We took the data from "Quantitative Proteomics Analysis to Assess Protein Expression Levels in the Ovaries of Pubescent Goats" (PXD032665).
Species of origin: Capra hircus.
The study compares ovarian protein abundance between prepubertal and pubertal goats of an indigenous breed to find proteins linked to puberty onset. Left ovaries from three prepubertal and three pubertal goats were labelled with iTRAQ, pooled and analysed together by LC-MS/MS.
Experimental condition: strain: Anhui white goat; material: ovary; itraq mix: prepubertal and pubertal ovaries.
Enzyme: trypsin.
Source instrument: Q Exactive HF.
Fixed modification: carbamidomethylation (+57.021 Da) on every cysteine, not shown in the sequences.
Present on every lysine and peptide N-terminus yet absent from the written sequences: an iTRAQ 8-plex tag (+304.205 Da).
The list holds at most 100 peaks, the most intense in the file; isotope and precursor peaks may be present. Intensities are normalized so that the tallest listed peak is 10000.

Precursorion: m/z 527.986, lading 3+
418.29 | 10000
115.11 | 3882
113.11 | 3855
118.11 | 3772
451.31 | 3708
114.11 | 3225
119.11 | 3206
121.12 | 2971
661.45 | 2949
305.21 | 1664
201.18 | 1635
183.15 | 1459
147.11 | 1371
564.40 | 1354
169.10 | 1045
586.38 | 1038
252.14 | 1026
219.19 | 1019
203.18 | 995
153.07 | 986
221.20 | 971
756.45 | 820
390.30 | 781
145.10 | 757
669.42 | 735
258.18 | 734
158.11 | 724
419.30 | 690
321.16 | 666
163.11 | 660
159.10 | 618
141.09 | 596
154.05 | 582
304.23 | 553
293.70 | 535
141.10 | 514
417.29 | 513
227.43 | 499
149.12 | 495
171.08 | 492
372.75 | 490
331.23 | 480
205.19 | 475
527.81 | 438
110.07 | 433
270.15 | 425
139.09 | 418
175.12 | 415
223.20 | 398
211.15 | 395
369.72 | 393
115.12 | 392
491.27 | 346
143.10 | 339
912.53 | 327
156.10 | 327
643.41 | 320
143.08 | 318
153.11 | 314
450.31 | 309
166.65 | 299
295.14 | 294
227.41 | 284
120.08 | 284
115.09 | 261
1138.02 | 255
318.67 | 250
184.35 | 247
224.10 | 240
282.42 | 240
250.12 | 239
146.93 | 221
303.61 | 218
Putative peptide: LPATSM(ox)PLK, 0.95
Modifications: oxidation on M6 | Cleavages seen: 5 of 8 | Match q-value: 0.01 | Neutral mass: 1580.936 Da | Residues the ladder does not order: P2-A3, T4-M6
Peak labels:
m/z 418.29: b1
m/z 115.11: reporter ion
m/z 113.11: reporter ion
m/z 118.11: reporter ion
m/z 451.31: y1
m/z 114.11: reporter ion
m/z 119.11: reporter ion
m/z 121.12: reporter ion
m/z 661.45: y3
m/z 564.40: y2
m/z 169.10: PA internal
m/z 586.38: b3
m/z 756.45: b5-H2O
m/z 390.30: a1
m/z 669.42: b4-H2O
m/z 419.30: b1 iso1
m/z 331.23: y3++
m/z 115.12: reporter ion